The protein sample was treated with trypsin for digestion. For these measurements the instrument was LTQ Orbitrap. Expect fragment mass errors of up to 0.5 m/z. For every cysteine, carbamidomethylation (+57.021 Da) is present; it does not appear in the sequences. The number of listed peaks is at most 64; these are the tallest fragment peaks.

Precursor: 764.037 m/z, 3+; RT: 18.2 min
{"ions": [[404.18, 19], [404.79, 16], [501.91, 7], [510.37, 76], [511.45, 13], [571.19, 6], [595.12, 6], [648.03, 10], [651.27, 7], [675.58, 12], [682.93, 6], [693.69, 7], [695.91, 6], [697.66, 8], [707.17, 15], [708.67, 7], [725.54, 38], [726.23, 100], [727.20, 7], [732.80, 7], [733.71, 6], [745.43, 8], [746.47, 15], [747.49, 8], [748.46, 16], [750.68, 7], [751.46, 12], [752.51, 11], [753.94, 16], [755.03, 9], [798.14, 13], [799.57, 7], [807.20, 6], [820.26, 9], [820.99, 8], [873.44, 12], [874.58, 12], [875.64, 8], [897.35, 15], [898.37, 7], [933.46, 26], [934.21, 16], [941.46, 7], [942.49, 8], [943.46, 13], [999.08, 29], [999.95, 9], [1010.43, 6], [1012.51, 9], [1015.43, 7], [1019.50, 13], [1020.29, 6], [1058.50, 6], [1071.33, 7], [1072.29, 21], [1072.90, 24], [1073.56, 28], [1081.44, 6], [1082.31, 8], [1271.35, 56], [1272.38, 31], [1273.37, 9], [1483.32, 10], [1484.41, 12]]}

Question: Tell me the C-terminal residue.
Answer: Lysine, i.e. K.

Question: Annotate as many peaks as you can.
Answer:
m/z 651.27: y5
m/z 807.20: y6
m/z 404.18: y6(2+)
m/z 1019.50: y8
m/z 510.37: y8(2+)
m/z 648.03: y10(2+)
m/z 697.66: y11(2+)
m/z 725.54: y18(3+)
m/z 571.19: b5
m/z 798.14: b7
m/z 897.35: b8
m/z 1271.35: b11
m/z 1483.32: b13
m/z 820.26: b14(2+)
m/z 933.46: b16(2+)
m/z 999.08: b17(2+)
m/z 1072.90: b18(2+)
m/z 675.58: b12-H2O(2+)
m/z 898.37: b8 isotope
m/z 1272.38: b11 isotope

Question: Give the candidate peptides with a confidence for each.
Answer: DREGLVQVVCDPDRPEMFK
Posterior probability: 99%

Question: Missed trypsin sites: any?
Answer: Missed cleavage count: 1; located after R2.